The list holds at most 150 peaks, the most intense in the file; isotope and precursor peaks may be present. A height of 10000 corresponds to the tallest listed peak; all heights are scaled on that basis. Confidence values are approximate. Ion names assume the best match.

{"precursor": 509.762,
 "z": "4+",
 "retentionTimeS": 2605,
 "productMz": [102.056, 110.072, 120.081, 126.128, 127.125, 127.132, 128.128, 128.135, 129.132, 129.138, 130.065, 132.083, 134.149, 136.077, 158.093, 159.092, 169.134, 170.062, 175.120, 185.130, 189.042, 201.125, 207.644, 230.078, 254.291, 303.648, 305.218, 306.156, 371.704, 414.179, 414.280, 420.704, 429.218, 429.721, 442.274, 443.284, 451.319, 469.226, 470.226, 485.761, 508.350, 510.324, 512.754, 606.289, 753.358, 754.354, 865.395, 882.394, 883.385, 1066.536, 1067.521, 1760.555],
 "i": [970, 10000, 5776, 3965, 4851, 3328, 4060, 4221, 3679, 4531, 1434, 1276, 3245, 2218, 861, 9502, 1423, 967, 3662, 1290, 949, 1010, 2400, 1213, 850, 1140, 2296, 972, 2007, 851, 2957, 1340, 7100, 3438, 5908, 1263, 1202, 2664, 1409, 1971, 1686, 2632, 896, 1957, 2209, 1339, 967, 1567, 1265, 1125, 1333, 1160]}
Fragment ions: y1+ = 175.12; y2+ = 306.16; y3+ = 469.23; y4+ = 606.29; y4++ = 303.65; y5+ = 753.36; y6+ = 882.39; y8+ = 1066.54; b1+ = 442.27; b3++ = 371.70; b4++ = 429.22; b5++ = 485.76; y1-NH3+ = 158.09; b4-NH3++ = 420.70; a1+ = 414.28; int(LA) = 185.13; int(ND) = 230.08; int(EFH) = 414.18; imm. E = 102.06; imm. H = 110.07; imm. F = 120.08; imm. Y = 136.08; imm. W = 159.09; intact tag = 305.22; reporter = 126.13; reporter = 127.13; reporter = 127.13; reporter = 128.13; reporter = 128.14; reporter = 129.13; reporter = 129.14; reporter = 134.15; b4++ 13C = 429.72; y3+ 13C = 470.23
Rank 1: [+304.2071]-HWNDLALEFHYMR
Match confidence: high, 99%
Modifications: a TMTpro tag on the N-terminus
Calculated mass: 2035.0059 Da
Intensity explained: 82%
Bonds covered: 10 of 12
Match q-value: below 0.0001
Neutral mass: 2035.019 Da
Order not fixed by the main ion series: W2-N3, A6-L7

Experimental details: Sample source (organism): Mus musculus. Sample conditions: material: medial prefrontal cortex. Proteolytic enzyme: trypsin. MS instrument: Orbitrap Fusion Lumos.